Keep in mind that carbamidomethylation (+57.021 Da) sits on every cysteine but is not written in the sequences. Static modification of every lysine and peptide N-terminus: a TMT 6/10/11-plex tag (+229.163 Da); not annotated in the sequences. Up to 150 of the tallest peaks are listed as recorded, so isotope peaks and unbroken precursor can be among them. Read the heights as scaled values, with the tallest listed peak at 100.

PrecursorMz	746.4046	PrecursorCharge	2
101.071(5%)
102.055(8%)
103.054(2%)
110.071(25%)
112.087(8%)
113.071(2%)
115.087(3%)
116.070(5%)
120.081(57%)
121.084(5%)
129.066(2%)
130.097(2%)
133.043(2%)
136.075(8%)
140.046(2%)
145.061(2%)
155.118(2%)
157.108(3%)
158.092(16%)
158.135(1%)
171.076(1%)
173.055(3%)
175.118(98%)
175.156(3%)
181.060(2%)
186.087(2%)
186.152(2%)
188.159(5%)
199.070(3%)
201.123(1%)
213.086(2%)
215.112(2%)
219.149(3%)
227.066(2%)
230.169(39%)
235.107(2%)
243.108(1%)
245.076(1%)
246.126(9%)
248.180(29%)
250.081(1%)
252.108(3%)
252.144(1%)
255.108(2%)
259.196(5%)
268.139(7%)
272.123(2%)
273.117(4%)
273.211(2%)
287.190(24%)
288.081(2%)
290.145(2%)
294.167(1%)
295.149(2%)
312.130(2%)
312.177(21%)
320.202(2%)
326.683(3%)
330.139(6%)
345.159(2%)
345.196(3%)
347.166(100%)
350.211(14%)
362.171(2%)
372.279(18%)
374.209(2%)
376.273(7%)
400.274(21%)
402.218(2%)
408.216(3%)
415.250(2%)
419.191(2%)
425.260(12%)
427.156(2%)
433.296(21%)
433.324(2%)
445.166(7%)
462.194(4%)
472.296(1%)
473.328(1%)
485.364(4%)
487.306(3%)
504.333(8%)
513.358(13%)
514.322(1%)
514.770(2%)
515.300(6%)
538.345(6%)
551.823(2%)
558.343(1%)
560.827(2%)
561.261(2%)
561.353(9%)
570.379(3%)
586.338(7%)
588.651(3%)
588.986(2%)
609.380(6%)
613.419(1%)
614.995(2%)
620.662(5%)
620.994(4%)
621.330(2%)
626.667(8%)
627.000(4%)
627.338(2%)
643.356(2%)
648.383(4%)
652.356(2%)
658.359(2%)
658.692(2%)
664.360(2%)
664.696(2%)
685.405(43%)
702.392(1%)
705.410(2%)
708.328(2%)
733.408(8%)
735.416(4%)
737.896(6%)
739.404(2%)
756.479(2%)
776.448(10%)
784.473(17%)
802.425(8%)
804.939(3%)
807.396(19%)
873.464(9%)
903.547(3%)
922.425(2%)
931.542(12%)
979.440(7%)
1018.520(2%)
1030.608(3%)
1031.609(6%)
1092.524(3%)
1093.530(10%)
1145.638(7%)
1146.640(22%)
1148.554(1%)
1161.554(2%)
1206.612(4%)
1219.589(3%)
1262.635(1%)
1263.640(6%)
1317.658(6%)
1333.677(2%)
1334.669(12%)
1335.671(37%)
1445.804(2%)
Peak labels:
- 175.118: y1 +R
- 290.145: y2 +D
- 347.166: y3 +G
- 462.194: y4 +D
- 561.261: y5 +V
- 708.328: y6 +F
- 807.396: y7 +V
- 922.425: y8 +D
- 979.440: y9 +G
- 1092.524: y10 +L
- 287.190: b1 +G
- 400.274: b2 +I
- 513.358: b3 +L
- 570.379: b4 +G
- 685.405: b5 +D
- 784.473: b6 +V
- 931.542: b7 +F
- 1030.608: b8 +V
- 1145.638: b9 +D
- 157.108: y1-H2O
- 158.092: y1-NH3
- 273.117: y2-NH3
- 330.139: y3-NH3
- 445.166: y4-NH3
- 259.196: a1
- 372.279: a2
- 485.364: a3
- 756.479: a6
- 903.547: a7
- 145.061: GD-CO internal
- 173.055: GD internal
- 272.123: GDV internal
- 288.081: DGD internal
- 362.171: DVF internal
- 419.191: GDVF internal
- 112.087: Imm-R-NH3
- 120.081: Imm-F
- 230.169: cleaved tag
- 121.084: Imm-F iso1
Candidates, best first:
- GILGDVFVDGDR [near certain, 99%]
Chemical formula: C63[13C]4H107N16[15N]O21
Monoisotopic mass: 1490.7932 Da
Precursor error: +1.0 ppm
Backbone bonds with an ion: 11 of 11
Species: Nematostella vectensis
Order not shown by the fragments: none

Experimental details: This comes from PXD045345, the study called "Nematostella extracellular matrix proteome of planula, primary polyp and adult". The sample was obtained from Nematostella vectensis. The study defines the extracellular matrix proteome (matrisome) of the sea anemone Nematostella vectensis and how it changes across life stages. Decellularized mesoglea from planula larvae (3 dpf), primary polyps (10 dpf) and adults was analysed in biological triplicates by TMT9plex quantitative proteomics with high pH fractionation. Cleaved with trypsin. Spectra from Q Exactive.